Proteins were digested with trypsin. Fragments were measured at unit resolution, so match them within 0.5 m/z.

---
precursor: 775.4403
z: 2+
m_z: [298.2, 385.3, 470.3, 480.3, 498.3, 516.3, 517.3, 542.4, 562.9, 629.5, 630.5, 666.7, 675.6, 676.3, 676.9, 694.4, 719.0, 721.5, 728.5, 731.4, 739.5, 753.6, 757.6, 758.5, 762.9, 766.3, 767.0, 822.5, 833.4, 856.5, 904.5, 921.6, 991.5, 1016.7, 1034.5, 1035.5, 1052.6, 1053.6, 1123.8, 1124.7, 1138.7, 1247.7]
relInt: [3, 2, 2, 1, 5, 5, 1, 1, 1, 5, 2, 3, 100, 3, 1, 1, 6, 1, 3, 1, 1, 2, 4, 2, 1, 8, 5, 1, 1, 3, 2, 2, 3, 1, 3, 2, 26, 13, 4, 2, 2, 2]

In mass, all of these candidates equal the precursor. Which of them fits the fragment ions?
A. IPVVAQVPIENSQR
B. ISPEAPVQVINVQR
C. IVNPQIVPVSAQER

B, ISPEAPVQVINVQR. Matching b and y ions: 3 for A, 15 for B and 1 for C.

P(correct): 0.99
Peak identities:
298.2,b3
385.3,y3-NH3
480.3,b5-H2O
516.3,y4
517.3,y4 iso1
629.5,y5
630.5,y5 iso1
675.6,y12²⁺
676.3,b7-H2O
694.4,b7
719.0,y13²⁺
728.5,y6
856.5,y7
904.5,b9-NH3
921.6,b9
1034.5,b10
1052.6,y9
1053.6,y9 iso1
1123.8,y10
1124.7,y10 iso1
1247.7,b12